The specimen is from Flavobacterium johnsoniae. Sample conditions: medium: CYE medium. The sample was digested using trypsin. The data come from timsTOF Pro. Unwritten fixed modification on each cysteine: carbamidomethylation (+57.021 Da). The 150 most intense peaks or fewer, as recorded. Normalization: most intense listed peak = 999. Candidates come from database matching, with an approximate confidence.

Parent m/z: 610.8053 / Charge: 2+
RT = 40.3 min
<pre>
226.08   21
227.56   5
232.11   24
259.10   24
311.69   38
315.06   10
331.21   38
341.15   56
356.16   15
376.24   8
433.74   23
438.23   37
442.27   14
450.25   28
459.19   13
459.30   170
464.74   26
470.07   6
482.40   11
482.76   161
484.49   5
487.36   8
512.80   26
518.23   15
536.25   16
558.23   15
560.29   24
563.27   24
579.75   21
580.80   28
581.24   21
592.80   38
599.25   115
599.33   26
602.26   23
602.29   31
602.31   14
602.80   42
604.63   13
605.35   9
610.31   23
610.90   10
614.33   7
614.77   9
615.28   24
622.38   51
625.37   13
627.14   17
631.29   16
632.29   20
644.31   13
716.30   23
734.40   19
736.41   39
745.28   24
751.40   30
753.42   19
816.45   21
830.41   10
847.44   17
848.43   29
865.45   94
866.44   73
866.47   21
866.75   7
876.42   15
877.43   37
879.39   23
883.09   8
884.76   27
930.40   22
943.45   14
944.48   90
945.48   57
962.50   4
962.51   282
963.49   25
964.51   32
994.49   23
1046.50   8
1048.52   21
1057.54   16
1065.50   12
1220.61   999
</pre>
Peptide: (pyro)-QFPNEYKGVR (confidence 99%)
Modified residues: cyclisation to pyroglutamate on the N-terminus
Theoretical neutral mass: 1219.5986 Da
Precursor mass error: -2.1 ppm
Bonds covered: 7 of 9
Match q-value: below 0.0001
Neutral mass: 1219.596 Da
Order taken from the database: Q1-F2, G8-V9
Fragment ions:
259.10	b_2
311.69	y_5^2
331.21	y_3
341.15	int PNE
356.16	b_3
442.27	y_4-NH3
459.30	y_4
581.24	b_5-H2O
599.25	b_5
602.29	precursor-NH3^2
602.80	precursor-NH3^2 M+1
605.35	y_5-NH3
622.38	y_5
734.40	y_6-NH3
745.28	b_6-NH3
751.40	y_6
847.44	y_7-H2O
848.43	y_7-NH3
865.45	y_7
930.40	b_8-NH3
944.48	y_8-H2O
945.48	y_8-H2O M+1
962.51	y_8
1046.50	b_9
1220.61	precursor